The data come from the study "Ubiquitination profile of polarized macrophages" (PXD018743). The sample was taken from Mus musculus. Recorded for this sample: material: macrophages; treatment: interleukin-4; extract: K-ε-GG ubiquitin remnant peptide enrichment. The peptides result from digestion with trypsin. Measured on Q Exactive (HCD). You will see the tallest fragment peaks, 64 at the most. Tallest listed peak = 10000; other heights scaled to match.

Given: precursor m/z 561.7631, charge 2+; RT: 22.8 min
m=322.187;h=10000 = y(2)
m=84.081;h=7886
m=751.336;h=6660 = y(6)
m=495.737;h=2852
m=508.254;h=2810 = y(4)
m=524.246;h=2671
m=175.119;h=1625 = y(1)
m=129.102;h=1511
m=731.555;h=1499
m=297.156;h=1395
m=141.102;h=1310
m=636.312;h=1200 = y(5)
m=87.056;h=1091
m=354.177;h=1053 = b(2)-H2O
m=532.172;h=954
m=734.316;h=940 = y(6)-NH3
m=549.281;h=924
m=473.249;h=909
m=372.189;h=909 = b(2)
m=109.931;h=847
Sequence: EK(+114.04)DQADFR
Confidence: confident
Other contenders: none
Modifications: a diglycine remnant of ubiquitin on K2
Elemental formula: C46H71N15O18
Theoretical neutral mass: 1121.5102 Da
Error: +1.3 ppm
Share of listed intensity explained: 51%
Backbone bonds with an ion: 5 of 7
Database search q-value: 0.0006
Protein: Far upstream element (FUSE) binding protein 3 (Fubp3, Q3TIX6)
Observed mass: 1121.512 Da